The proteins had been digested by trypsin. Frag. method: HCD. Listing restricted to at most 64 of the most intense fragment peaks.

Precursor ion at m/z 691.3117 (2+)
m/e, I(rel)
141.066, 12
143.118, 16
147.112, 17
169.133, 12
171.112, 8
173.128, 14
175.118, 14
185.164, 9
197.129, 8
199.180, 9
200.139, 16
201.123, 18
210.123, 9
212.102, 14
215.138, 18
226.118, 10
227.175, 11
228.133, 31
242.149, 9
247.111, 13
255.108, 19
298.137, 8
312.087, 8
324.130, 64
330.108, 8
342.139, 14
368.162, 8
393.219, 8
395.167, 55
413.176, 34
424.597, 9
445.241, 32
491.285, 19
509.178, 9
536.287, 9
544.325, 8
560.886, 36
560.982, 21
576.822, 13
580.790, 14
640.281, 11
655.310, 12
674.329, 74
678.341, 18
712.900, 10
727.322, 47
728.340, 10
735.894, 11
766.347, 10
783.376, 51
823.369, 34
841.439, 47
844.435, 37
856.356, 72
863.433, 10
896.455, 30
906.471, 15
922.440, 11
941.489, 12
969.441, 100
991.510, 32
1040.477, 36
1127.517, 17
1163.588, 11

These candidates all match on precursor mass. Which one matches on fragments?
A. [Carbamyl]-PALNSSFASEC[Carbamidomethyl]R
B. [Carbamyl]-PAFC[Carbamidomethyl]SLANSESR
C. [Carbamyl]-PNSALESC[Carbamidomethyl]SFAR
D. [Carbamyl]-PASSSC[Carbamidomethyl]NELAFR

C, which is [Carbamyl]-PNSALESC[Carbamidomethyl]SFAR. Count the b and y ions that match: 4 for A, 4 for B, 13 for C and 4 for D.

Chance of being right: 99%
Peak annotations: 141.066 (b1) | 175.118 (y1) | 255.108 (b2) | 324.130 (b3-H2O) | 342.139 (b3) | 393.219 (y3) | 395.167 (b4-H2O) | 413.176 (b4) | 640.281 (y5) | 655.310 (b6) | 727.322 (y6) | 856.356 (y7) | 969.441 (y8) | 1040.477 (y9) | 1127.517 (y10)